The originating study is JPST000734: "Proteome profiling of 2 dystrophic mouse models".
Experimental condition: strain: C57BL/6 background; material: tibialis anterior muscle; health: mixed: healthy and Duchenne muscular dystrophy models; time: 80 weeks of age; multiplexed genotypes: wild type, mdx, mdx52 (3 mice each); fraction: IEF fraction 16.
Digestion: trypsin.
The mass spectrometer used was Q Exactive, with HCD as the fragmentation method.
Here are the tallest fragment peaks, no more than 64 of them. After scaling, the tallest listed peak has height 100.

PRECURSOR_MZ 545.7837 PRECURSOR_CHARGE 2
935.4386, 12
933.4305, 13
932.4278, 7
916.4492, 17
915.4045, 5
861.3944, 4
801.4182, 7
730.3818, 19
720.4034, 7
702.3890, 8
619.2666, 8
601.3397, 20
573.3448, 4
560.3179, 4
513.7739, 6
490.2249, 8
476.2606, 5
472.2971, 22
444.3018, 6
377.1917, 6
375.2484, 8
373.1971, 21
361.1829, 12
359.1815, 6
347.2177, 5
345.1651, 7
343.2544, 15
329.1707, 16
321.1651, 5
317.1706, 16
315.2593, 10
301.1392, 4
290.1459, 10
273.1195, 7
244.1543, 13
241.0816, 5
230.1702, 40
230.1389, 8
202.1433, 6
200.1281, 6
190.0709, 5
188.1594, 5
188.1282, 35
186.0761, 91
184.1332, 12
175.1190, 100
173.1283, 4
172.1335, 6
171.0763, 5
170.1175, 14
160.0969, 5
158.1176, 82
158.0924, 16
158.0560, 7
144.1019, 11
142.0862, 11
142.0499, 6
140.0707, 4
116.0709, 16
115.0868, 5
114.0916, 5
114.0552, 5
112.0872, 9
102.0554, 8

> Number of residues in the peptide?
Peptide length = 7 residues.

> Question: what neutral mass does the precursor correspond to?
1089.553 Da, which is the difference m/z − 1.00728 multiplied by 2.

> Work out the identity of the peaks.
- y1, 175.1190
- y2, 290.1459
- y3, 361.1829
- y4, 490.2249
- y5, 619.2666
- b1, 343.2544
- b2, 472.2971
- b3, 601.3397
- b4, 730.3818
- b5, 801.4182
- b6, 916.4492
- y1-NH3, 158.0924
- y2-NH3, 273.1195
- a1, 315.2593
- a2, 444.3018
- a3, 573.3448
- a4, 702.3890
- Imm-E, 102.0554
- Imm-R-NH3, 112.0872
- tag ion, 230.1702

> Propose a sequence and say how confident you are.
[TMT6plex]-LEEEADR (0.99)

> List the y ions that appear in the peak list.
y1, y2, y3, y4 and y5.

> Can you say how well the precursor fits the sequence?
Compared with the calculated m/z (545.7825), the error amounts to +2.1 ppm.

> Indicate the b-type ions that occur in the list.
b1, b2, b3, b4, b5 and b6.